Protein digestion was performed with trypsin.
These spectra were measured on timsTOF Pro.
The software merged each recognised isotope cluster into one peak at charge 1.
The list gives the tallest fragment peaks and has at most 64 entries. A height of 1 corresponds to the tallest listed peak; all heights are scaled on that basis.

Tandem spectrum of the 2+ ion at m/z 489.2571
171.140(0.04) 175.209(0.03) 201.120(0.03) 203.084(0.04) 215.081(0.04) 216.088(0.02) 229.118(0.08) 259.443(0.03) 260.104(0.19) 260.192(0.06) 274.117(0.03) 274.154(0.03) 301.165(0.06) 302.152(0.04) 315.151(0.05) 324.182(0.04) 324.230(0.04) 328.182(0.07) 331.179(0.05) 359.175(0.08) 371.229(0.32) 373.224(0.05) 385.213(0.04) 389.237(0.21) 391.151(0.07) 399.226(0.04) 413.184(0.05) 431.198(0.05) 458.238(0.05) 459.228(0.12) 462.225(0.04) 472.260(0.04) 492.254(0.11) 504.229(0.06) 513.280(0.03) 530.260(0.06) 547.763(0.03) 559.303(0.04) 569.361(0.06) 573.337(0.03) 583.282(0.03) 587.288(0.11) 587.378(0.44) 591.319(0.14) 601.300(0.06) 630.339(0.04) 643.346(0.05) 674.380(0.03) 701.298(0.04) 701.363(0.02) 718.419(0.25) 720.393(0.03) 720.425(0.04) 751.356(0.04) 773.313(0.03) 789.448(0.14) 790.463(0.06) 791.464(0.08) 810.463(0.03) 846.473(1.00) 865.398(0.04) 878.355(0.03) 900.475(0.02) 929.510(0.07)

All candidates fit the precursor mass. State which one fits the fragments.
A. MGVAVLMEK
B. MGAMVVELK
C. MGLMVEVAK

Chosen: B (MGAMVVELK). A count of matched b and y ions gives 4 for A, 8 for B and 3 for C.

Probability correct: 99%
Annotation: 260.192 -> y2 +LK, 389.237 -> y3 +E, 587.378 -> y5 +VV, 718.419 -> y6 +M, 789.448 -> y7 +A, 846.473 -> y8 +G, 260.104 -> b3 +MGA, 391.151 -> b4 +M, 371.229 -> y3-H2O, 569.361 -> y5-H2O, 203.084 -> internal AM, 229.118 -> internal VE, 302.152 -> internal AMV, 359.175 -> internal GAMV, 459.228 -> internal MVVE